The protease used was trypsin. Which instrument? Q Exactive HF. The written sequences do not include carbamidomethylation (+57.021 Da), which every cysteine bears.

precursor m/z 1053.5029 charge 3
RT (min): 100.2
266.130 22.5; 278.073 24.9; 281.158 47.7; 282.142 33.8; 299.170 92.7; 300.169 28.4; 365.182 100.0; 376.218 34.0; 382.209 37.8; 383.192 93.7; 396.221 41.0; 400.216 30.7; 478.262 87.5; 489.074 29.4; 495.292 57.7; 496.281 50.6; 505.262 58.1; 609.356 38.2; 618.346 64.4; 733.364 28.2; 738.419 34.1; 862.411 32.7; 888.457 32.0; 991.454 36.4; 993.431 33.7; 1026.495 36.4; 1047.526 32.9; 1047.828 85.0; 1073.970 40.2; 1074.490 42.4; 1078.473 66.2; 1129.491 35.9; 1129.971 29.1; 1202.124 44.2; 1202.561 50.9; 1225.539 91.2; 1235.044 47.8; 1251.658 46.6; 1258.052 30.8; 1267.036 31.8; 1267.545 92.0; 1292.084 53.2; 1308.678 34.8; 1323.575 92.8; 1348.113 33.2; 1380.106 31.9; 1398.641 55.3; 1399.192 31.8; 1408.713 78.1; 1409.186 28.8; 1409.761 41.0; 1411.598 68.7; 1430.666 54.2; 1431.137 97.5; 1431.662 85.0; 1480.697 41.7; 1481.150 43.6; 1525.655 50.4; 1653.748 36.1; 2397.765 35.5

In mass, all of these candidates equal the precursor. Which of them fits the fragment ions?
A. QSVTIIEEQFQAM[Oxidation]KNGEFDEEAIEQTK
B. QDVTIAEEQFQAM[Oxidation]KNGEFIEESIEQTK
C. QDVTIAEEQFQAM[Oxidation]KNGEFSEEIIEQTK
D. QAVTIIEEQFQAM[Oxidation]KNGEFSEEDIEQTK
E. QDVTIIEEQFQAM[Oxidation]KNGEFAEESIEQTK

Answer: D

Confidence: 99%
Explained peaks: 281.16 is b3-H2O+, 282.14 is b3-NH3+, 299.17 is b3+, 376.22 is y3+, 382.21 is b4-H2O+, 383.19 is b4-NH3+, 400.22 is b4+, 495.29 is b5-H2O+, 496.28 is b5-NH3+, 505.26 is y4+, 609.36 is b6-NH3+, 618.35 is y5+, 733.36 is y6+, 862.41 is y7+, 991.45 is y8+, 1047.83 is prec-NH3+++, 1073.97 is y18++, 1078.47 is y9+, 1129.49 is y19-NH3++, 1225.54 is y10+, 1235.04 is y21-CH4SO++, 1258.05 is y21-H2O++, 1267.04 is y21++, 1267.55 is y21++ M+1, 1323.58 is y22++, 1380.11 is y23++, 1411.60 is y12+, 1430.67 is y24++, 1525.66 is y13+, 1653.75 is y14+